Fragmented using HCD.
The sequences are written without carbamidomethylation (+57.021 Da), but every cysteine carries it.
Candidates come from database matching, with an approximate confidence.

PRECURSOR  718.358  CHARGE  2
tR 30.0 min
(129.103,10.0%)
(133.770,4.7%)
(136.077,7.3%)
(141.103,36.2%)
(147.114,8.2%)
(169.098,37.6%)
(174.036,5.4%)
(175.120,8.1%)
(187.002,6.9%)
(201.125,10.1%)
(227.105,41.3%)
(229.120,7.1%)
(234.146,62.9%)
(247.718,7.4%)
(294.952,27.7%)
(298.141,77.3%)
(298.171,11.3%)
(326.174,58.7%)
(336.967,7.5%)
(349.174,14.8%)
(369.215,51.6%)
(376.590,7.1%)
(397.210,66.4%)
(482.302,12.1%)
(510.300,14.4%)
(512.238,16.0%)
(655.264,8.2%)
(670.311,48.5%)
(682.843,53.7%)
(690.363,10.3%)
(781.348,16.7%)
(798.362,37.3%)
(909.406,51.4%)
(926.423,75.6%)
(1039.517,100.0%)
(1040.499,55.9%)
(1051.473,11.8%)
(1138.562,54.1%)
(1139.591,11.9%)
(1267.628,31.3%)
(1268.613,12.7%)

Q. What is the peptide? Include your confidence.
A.
* APEVIQQSAYDSK, 99%

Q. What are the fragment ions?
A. y1-18 129.103, immonium Y 136.077, a2 141.103, y1 147.114, b2 169.098, EV-28 internal 201.125, PE internal 227.105, EV internal 229.120, y2 234.146, b3 298.141, PEV internal 326.174, y3 349.174, a4 369.215, b4 397.210, a5 482.302, b5 510.300, y4 512.238, y6 670.311, y12^2+ 682.843, y7-17 781.348, y7 798.362, y8-17 909.406, y8 926.423, y9 1039.517, y11 1267.628